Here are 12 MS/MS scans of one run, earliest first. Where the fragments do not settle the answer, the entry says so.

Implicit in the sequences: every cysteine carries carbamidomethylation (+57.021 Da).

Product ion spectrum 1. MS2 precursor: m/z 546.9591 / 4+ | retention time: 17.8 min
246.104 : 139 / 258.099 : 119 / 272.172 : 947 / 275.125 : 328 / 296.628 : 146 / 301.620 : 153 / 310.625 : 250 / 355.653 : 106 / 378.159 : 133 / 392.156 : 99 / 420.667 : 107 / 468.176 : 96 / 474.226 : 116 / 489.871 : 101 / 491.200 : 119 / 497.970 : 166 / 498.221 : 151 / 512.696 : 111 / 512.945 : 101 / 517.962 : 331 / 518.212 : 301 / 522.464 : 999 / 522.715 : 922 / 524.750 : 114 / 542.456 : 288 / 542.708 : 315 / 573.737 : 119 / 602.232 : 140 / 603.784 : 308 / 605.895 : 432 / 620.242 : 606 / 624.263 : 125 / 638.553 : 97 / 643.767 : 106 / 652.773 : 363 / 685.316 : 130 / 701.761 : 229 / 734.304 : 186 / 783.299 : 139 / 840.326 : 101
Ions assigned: 522.464 [p-H3PO4^4]; 272.172 [y2]; 522.715 [p-H3PO4^4 isotope]; 620.242 [b5]; 652.773 [y11-H3PO4^2]; 275.125 [b2]; 542.708 [p-NH3^4]; 542.456 [p-H2O^4]; 310.625 [b5^2]; 701.761 [y11^2]; 734.304 [y12-H3PO4^2]; 301.620 [b5-H2O^2]; 602.232 [b5-H2O]; 246.104 [b4^2]; 783.299 [b6]; 624.263 [y10-H3PO4^2]; 491.200 [b4]; 573.737 [y9-H3PO4^2]; 512.696 [y16^4]; 420.667 [b7^2]; 355.653 [y5^2]; 512.945 [y16^4 isotope]; 840.326 [b7]; 392.156 [b6^2]; 638.553 [b15^3]; 468.176 [y11^3]
Putative IDs: {"HHESEYGTTHS[Phospho]EDRS[Phospho]PR": 0.50, "HHESEYGTT[Phospho]HSEDRS[Phospho]PR": 0.40, "HHESEYGT[Phospho]THSEDRS[Phospho]PR": 0.05}
The doubt is over which residue is modified.

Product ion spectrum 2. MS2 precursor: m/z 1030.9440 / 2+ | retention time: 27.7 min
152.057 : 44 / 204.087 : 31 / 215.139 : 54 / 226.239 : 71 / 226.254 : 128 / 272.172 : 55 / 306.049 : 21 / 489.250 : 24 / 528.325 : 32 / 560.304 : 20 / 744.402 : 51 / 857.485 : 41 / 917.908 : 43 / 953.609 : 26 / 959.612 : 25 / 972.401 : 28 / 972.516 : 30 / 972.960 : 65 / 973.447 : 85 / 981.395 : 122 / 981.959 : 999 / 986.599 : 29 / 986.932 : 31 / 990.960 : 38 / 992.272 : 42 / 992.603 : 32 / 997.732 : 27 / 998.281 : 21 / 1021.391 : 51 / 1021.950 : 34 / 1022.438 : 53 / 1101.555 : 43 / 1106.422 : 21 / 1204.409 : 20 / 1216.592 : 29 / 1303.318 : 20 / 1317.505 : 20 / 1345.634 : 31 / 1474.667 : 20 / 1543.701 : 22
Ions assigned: 981.959 [p-H3PO4^2]; 272.172 [y2]; 1022.438 [p-NH3^2]; 744.402 [y6]; 917.908 [y15-H3PO4^2]; 1101.555 [y9]; 857.485 [y7]; 1021.950 [p-H2O^2]; 528.325 [y4]; 1345.634 [y11]; 972.516 [y8]; 1216.592 [y10]; 489.250 [b4-H3PO4]; 1543.701 [y13-H3PO4]; 1106.422 [b9-H3PO4]; 1474.667 [y12]; 1204.409 [b9]; 1317.505 [b10]
Putative IDs: {"KYQS[Phospho]EEDEDISEQKPR": 0.99}
Modifications: phosphorylation on S4
Backbone bonds with an ion: 9 of 15

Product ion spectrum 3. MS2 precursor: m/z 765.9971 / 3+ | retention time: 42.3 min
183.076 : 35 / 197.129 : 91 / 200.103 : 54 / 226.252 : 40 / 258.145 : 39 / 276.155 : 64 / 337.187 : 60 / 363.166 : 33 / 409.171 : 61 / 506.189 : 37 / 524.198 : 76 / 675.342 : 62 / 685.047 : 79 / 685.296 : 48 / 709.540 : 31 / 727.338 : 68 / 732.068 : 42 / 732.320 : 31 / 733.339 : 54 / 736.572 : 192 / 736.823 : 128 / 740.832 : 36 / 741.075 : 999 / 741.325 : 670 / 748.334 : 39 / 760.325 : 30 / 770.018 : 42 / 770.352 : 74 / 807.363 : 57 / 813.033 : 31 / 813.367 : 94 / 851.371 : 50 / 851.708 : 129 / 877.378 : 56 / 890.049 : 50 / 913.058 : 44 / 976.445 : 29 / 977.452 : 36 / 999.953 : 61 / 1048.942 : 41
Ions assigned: 675.342 [y6]; 999.953 [y18-H3PO4^2]; 733.339 [p-H3PO4^3]; 200.103 [b2]; 1048.942 [y18^2]; 183.076 [b2-NH3]; 760.325 [p-NH3^3]
Putative IDs: {"AQSDDTSLHQET[Phospho]DISSTQPR": 0.35, "AQSDDTS[Phospho]LHQETDISSTQPR": 0.10, "AQS[Phospho]DDTSLHQETDISSTQPR": 0.05, "something else": 0.50}
The doubt is over which residue is modified.

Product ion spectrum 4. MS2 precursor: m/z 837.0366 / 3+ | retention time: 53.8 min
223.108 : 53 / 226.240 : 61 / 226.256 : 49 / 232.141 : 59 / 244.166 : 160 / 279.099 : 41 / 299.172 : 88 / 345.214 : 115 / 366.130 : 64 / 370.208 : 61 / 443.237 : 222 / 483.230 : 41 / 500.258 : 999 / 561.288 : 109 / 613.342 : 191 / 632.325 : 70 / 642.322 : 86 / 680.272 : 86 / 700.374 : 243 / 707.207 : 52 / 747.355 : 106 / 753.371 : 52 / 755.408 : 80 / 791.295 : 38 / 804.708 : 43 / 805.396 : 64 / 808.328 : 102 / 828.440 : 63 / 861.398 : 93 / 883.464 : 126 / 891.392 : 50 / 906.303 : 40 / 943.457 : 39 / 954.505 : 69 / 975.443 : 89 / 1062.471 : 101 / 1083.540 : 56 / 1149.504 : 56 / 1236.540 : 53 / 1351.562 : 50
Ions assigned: 500.258 [y5]; 700.374 [y7]; 443.237 [y4]; 613.342 [y6]; 883.464 [b10]; 299.172 [b3]; 642.322 [b8]; 755.408 [b9]; 954.505 [b11]; 828.440 [y8]; 370.208 [b4]; 232.141 [y2]; 1083.540 [b12]; 483.230 [y5-NH3]; 943.457 [y9]
Putative IDs: {"IGQAGSGALQAENDSS[Phospho]DQSIGPNGR": 0.50, "IGQAGSGALQAENDS[Phospho]SDQSIGPNGR": 0.50}
The doubt is over which residue is modified.

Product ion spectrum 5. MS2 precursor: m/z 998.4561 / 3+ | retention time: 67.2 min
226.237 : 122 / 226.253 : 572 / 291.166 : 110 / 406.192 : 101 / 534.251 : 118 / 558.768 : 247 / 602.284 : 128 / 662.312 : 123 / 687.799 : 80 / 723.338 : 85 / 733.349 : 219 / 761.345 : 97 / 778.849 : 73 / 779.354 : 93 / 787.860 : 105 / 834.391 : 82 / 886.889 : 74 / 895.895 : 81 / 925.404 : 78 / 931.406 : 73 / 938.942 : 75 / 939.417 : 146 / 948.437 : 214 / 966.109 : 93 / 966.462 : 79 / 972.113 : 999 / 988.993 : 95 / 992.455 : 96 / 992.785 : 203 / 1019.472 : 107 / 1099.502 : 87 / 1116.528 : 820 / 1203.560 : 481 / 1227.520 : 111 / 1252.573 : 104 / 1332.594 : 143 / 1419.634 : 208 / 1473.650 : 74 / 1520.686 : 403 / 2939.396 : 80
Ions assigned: 1116.528 [y11]; 1203.560 [y12]; 1520.686 [y15]; 558.768 [y11^2]; 733.349 [y7]; 948.437 [y9]; 1419.634 [y14]; 992.785 [p-NH3^3]; 939.417 [b17^2]; 1332.594 [y13]; 602.284 [y12^2]; 662.312 [y6]; 534.251 [y5]; 1227.520 [b11]; 291.166 [y3]; 1019.472 [y10]; 787.860 [b14^2]; 406.192 [y4]; 992.455 [p-H2O^3]; 779.354 [b14-NH3^2]; 1099.502 [y11-NH3]; 834.391 [y8]; 895.895 [b16^2]; 687.799 [b12^2]; 925.404 [b8]; 938.942 [b18-H3PO4^2]; 886.889 [b16-H2O^2]; 1473.650 [b13]; 778.849 [b14-H2O^2]; 931.406 [y9-NH3]
Putative IDs: {"LSKS[Phospho]DNSLSSQFVTSESPANTAQQDSGK": 0.40, "LS[Phospho]KSDNSLSSQFVTSESPANTAQQDSGK": 0.35, "LSKSDNS[Phospho]LSSQFVTSESPANTAQQDSGK": 0.20}
The doubt is over which residue is modified.

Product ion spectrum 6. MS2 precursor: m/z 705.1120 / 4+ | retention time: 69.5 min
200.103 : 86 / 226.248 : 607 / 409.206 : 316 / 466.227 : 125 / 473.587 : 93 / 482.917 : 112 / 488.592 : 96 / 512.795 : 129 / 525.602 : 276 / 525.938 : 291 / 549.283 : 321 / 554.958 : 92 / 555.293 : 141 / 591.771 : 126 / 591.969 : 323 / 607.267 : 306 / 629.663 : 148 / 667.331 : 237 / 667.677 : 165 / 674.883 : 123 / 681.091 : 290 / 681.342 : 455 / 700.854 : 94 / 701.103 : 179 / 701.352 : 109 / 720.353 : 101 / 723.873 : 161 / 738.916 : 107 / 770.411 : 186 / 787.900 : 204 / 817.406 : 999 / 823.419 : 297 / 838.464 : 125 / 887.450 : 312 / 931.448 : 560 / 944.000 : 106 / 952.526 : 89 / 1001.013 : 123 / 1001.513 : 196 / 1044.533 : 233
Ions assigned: 817.406 [y7]; 931.448 [y8]; 591.969 [b15^3]; 549.283 [b14^3]; 409.206 [y7^2]; 887.450 [b15^2]; 607.267 [y5]; 823.419 [b14^2]; 525.938 [b13^3 isotope]; 525.602 [b13^3]; 667.331 [b11^2]; 1044.533 [y9]; 787.900 [b13^2]; 1001.513 [b17^2 isotope]; 701.103 [p-NH3^4 isotope]; 667.677 [b17^3]; 723.873 [b12^2]; 629.663 [b16^3]; 512.795 [b9-H3PO4^2]; 466.227 [y8^2]; 838.464 [b15-H3PO4^2]; 674.883 [b12-H3PO4^2]; 1001.013 [b17^2]; 482.917 [b12^3]; 701.352 [p-NH3^4 2nd isotope]; 738.916 [b13-H3PO4^2]; 944.000 [b16^2]; 720.353 [y6]; 700.854 [p-NH3^4]; 200.103 [internal QA]
Putative IDs: {"RKPVHS[Phospho]HSLPNLQAQLNPLTDSER": 0.45, "RKPVHSHS[Phospho]LPNLQAQLNPLTDSER": 0.45}
The doubt is over which residue is modified.

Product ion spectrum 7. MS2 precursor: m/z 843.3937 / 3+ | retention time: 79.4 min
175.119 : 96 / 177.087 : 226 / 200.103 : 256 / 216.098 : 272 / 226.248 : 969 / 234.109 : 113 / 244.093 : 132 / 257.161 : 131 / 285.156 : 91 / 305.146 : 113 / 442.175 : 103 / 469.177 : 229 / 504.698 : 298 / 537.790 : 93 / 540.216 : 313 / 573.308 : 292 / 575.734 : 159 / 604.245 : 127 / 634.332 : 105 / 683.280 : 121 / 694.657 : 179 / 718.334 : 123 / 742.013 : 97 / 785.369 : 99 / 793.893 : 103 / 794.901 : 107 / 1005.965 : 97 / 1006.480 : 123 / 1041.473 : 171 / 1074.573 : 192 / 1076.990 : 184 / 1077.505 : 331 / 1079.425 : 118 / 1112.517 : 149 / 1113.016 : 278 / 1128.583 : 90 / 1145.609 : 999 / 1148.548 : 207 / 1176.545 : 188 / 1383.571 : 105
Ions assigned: 1145.609 [b12]; 573.308 [b12^2]; 1113.016 [b22^2 isotope]; 216.098 [y3-H2O]; 200.103 [internal QA]; 177.087 [y2]; 1074.573 [b11]; 1176.545 [b24^2]; 1076.990 [b21^2]; 1041.473 [b20^2]; 1112.517 [b22^2]; 257.161 [a4]; 234.109 [y3]; 305.146 [y4]; 1383.571 [y14]; 634.332 [internal PHNTLA]; 793.893 [b16-H3PO4^2]; 1005.965 [b19^2]; 537.790 [b11^2]; 285.156 [b4]; 1128.583 [b12-NH3]
Putative IDs: {"GAGVNLPHNTLAPCTT[Phospho]PTQAAAAGAS": 0.70, "GAGVNLPHNTLAPCT[Phospho]TPTQAAAAGAS": 0.20}
The doubt is over which residue is modified.

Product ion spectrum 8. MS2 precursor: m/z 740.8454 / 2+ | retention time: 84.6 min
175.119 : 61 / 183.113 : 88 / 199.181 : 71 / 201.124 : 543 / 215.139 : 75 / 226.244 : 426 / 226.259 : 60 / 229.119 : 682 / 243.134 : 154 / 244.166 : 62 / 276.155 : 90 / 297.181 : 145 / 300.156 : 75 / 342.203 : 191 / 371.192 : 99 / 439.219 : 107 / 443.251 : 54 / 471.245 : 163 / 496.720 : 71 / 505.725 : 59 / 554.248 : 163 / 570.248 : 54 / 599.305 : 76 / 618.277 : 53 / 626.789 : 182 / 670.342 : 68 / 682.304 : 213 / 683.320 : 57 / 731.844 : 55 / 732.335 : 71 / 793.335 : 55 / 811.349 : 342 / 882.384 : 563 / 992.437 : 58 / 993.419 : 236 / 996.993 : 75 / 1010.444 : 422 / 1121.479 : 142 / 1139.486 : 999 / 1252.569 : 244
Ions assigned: 1139.486 [y9]; 229.119 [b2]; 201.124 [a2]; 1010.444 [y8]; 1252.569 [y10]; 993.419 [y8-NH3]; 342.203 [b3]; 626.789 [y10^2]; 471.245 [b4]; 243.134 [internal IE]; 1121.479 [y9-H2O]; 215.139 [internal IE-CO]; 496.720 [y8-H2O^2]; 732.335 [p-NH3^2]; 175.119 [y1]; 505.725 [y8^2]; 992.437 [y8-H2O]; 731.844 [p-H2O^2]; 443.251 [a4]; 570.248 [y9^2]; 618.277 [y10-NH3^2]
Putative IDs: {"DLIESEKMEACR": 0.90}
Modifications: only the fixed ones
Backbone bonds with an ion: 4 of 11

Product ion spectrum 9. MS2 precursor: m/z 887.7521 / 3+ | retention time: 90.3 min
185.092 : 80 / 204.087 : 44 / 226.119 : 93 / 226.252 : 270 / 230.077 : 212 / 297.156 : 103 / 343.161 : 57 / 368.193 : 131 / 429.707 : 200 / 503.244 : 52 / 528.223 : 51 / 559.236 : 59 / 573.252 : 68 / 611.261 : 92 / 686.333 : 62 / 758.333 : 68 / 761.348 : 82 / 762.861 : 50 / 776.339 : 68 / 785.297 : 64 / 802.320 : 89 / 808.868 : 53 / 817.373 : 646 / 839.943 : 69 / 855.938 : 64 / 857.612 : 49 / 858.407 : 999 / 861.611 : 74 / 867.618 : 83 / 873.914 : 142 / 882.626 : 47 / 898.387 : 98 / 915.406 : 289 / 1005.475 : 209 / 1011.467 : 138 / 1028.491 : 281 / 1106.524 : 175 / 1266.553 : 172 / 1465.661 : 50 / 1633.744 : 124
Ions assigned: 858.407 [y7]; 817.373 [y15^2]; 915.406 [b8]; 1028.491 [b9]; 230.077 [b2]; 1005.475 [y8]; 429.707 [y7^2]; 1106.524 [y9]; 1266.553 [y10]; 873.914 [y16^2]; 1011.467 [b9-NH3]; 368.193 [internal PAGAA]; 1633.744 [y15]; 297.156 [internal PAGA]; 898.387 [b8-NH3]; 226.119 [internal PAG]; 802.320 [b7]; 761.348 [y6]; 185.092 [internal PS]; 785.297 [b7-NH3]; 559.236 [b5]; 343.161 [b3]; 503.244 [y8^2]; 528.223 [internal PAGAAC]; 1465.661 [y13]
Putative IDs: {"DNIDTDQIIPAGAACTFPSNQQER": 0.90}
Modifications: only the fixed ones
Backbone bonds with an ion: 12 of 23

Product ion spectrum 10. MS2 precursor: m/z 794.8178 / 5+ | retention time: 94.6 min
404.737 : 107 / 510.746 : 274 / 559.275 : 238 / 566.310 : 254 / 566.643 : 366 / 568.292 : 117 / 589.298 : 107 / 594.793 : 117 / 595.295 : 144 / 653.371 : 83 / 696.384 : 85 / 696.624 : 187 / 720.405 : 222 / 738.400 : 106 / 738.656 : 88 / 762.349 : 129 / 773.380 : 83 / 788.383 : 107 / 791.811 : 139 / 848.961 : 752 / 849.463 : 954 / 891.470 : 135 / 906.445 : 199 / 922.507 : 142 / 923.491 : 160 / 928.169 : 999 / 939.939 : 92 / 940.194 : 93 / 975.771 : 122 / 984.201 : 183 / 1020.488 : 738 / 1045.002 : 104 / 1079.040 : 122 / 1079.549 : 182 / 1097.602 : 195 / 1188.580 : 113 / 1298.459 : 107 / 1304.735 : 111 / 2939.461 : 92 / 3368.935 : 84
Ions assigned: 928.169 [y25^3]; 849.463 [y7-H2O]; 848.961 [y15^2]; 1020.488 [b9]; 566.643 [y15^3 isotope]; 510.746 [b9^2]; 566.310 [y15^3]; 559.275 [b10^2]; 906.445 [b8]; 1097.602 [y20^2]; 984.201 [y27^3]; 1079.549 [b20-H2O^2 isotope]; 595.295 [b11^2 isotope]; 922.507 [b9-H3PO4]; 1079.040 [b20-H2O^2]; 594.793 [b11^2]; 1188.580 [b11]; 1304.735 [y11]; 404.737 [b8-H3PO4^2]; 589.298 [internal PAYKE]
Putative IDs: {"ARVS[Phospho]LEGLNPAPAYKEPSITVPGTHPIVQHEILNNK": 0.60, "something else": 0.40}

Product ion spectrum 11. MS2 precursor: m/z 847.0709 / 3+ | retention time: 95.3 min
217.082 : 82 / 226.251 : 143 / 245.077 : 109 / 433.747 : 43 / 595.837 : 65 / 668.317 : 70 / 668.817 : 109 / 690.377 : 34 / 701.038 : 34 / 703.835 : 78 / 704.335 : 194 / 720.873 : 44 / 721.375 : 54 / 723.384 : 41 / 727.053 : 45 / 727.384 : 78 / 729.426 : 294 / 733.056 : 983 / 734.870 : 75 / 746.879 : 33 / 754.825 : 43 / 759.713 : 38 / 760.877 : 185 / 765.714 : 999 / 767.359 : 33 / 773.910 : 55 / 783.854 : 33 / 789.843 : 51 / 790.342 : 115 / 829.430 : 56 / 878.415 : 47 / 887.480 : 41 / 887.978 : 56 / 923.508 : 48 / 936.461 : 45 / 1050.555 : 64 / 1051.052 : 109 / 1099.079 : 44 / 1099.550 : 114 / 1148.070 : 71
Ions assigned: 765.714 [y21^3]; 729.426 [y7]; 1099.550 [y20^2]; 1051.052 [y20-H3PO4^2 isotope]; 245.077 [b2]; 217.082 [a2]; 1148.070 [y21^2]; 595.837 [y12^2]; 1050.555 [y20-H3PO4^2]; 887.978 [y17-H3PO4^2 isotope]; 773.910 [y15-H3PO4^2]; 923.508 [y9]; 878.415 [y16-NH3^2]; 936.461 [y17^2]; 1099.079 [y21-H3PO4^2]; 433.747 [y8^2]; 723.384 [y14-H3PO4^2]; 887.480 [y17-H3PO4^2]; 767.359 [b7]
Putative IDs: {"DEPPTQVQTWS[Phospho]GPLGHPITGVSR": 0.80, "DEPPTQVQT[Phospho]WSGPLGHPITGVSR": 0.05}
The doubt is over which residue is modified.

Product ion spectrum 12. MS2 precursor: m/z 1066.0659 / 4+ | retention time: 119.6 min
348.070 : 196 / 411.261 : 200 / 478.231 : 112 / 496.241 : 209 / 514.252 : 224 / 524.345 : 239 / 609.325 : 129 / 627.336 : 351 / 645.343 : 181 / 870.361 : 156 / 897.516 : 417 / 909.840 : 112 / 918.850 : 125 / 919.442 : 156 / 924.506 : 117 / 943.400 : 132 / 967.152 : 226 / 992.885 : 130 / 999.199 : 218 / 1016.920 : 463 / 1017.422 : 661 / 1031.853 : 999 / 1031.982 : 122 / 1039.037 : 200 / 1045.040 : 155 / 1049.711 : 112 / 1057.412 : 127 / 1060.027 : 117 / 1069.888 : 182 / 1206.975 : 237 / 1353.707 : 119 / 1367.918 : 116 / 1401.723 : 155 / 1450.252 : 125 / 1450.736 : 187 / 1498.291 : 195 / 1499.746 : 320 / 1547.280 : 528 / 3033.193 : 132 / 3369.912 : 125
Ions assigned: 1031.853 [y29^3]; 1547.280 [y29^2]; 897.516 [y8]; 627.336 [b6-H2O]; 524.345 [internal PSIIL]; 967.152 [y27^3]; 514.252 [b5-H2O]; 1039.037 [y19^2]; 411.261 [internal IPSI]; 1498.291 [y29-H3PO4^2]; 645.343 [b6]; 924.506 [b9-H2O]
Putative IDs: {"SIETTIPSIILPPPPPGPLS[Phospho]PVTTAQKSPSS[Phospho]LPPSLSLQR": 0.20, "SIETTIPSIILPPPPPGPLS[Phospho]PVTTAQKS[Phospho]PSSLPPSLSLQR": 0.20, "SIETTIPSIILPPPPPGPLS[Phospho]PVTTAQKSPS[Phospho]SLPPSLSLQR": 0.10, "something else": 0.50}
The doubt is over which residue is modified.

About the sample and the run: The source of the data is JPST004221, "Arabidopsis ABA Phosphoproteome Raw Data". This one is from Arabidopsis thaliana. The digestion used trypsin. Spectra from Q Exactive, fragmentation method HCD.